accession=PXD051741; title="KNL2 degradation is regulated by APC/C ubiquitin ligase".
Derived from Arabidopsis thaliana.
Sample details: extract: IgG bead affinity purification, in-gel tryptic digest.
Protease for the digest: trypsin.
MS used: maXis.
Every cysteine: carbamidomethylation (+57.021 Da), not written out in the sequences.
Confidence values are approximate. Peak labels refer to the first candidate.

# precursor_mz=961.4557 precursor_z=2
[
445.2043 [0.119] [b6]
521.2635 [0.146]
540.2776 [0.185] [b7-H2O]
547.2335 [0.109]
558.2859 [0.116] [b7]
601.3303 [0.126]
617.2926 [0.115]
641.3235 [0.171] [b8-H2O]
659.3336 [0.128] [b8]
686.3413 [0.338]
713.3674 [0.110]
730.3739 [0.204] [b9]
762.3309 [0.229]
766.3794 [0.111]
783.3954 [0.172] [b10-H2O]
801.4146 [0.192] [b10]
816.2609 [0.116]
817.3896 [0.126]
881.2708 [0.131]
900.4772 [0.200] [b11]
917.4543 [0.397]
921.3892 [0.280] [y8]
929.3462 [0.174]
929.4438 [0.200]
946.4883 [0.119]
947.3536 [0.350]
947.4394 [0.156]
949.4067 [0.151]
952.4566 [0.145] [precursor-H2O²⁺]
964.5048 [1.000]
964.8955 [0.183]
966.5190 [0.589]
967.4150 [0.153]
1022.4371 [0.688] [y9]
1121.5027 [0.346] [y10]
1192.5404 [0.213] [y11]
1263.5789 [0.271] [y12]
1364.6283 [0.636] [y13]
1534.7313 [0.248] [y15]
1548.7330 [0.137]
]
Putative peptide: GSSGVGLTAAVTSDQETGER
Estimated confidence: high, 90%
Modifications: none
Error: -2.9 ppm
Cleavages seen: 8 of 19
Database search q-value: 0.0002
Measured neutral mass: 1920.897 Da